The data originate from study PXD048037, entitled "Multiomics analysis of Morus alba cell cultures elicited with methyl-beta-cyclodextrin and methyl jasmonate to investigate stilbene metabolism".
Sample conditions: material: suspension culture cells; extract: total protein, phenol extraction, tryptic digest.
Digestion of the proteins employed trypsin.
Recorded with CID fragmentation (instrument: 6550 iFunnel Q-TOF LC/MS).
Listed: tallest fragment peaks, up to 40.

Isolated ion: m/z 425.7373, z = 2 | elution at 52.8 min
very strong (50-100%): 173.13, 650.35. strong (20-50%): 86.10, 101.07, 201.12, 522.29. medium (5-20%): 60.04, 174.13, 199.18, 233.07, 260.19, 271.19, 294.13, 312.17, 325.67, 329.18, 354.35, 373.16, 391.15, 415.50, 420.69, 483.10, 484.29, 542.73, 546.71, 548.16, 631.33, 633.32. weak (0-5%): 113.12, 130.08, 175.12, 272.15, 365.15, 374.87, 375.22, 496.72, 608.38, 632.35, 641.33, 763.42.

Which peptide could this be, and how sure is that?
SLQFDLK - 95%

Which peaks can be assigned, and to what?
mz,ion
260.19,y2
375.22,y3
522.29,y4
650.35,y5
325.67,y5^2
763.42,y6
201.12,b2
329.18,b3
130.08,y1-17
632.35,y5-18
633.32,y5-17
60.04,a1
173.13,a2
86.10,imm(L/I)
101.07,imm(Q)
174.13,a2 13C